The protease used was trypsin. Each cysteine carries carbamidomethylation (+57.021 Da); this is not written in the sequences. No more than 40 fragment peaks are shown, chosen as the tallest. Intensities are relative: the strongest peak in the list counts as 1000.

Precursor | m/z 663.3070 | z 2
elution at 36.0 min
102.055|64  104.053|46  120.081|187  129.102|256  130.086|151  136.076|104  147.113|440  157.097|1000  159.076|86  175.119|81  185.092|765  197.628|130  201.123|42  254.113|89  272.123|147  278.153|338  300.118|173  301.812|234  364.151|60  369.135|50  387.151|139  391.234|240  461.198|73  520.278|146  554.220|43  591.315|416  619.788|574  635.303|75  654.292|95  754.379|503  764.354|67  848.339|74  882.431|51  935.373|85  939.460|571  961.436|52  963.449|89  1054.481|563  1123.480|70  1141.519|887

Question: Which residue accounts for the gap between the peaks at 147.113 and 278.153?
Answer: A residue mass of 131.040, that of methionine (M), matches the observed gap of 131.040.

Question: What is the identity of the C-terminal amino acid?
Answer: K, lysine.

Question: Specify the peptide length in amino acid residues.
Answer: Its length is 12 residues.

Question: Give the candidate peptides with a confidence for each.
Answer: SPSDGQYAELMK
Estimated confidence: near certain
Alternative assignments: none

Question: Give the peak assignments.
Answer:
- y1, 147.113
- y2, 278.153
- y3, 391.234
- y4, 520.278
- y5, 591.315
- y6, 754.379
- y7, 882.431
- y8, 939.460
- y9, 1054.481
- y10, 1141.519
- y11++, 619.788
- b2, 185.092
- b3, 272.123
- b4, 387.151
- b9, 935.373
- y1-H2O, 129.102
- y1-NH3, 130.086
- b3-H2O, 254.113
- b6-H2O, 554.220
- a2, 157.097
- internal-PSD, 300.118
- internal-YAE, 364.151
- imm E, 102.055
- imm M, 104.053
- imm Y, 136.076

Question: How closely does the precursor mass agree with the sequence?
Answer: Since the calculated m/z is 663.3057, the error works out to +1.9 ppm.

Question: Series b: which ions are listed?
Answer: b2, b3, b4 and b9.